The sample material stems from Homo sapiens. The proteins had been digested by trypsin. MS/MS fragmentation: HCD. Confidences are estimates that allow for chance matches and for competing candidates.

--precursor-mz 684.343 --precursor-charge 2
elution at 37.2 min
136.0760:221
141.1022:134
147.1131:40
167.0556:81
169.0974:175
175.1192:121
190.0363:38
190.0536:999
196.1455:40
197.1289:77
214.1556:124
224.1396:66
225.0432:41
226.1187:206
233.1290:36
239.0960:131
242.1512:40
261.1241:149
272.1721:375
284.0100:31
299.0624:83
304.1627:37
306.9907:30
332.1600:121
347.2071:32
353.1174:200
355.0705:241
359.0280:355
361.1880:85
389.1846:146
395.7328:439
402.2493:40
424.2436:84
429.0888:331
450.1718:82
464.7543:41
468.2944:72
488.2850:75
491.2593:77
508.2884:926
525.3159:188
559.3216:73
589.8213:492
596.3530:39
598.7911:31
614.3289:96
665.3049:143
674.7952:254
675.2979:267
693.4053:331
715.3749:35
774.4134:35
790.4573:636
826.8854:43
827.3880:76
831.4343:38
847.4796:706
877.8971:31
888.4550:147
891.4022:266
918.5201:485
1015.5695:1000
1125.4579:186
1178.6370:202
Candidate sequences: {"(ac)-M(ox)YPAGPPAGPVPR": 0.99}
PTMs: acetylation on the N-terminus and oxidation on M1 | Formula: C62H94N16O17S | Calculated mass: 1366.6704 Da | Explained intensity: 70% | Protein: Tigger transposable element-derived protein 5 (TIGD5, Q53EQ6) | Location: 1-13 | Stretches of unproven order: P10-V11
Interpreted peaks: imm(Y) (136.08); int PA-CO (141.10); int PA (169.10); y1 (175.12); b1 (190.05); int PV (197.13); int PAG (226.12); int YP-CO (233.13); int YP (261.12); y2 (272.17); int YPA (332.16); y7++ (347.21); b2 (353.12); int YPAG (389.18); y8++ (395.73); y9++ (424.24); b3 (450.17); y4 (468.29); int PAGPPA (491.26); y11++ (508.29); y5 (525.32); y12++ (589.82); y6 (596.35); y7 (693.41); y8 (790.46); y9 (847.48); y10 (918.52); y11 (1015.57); y12 (1178.64)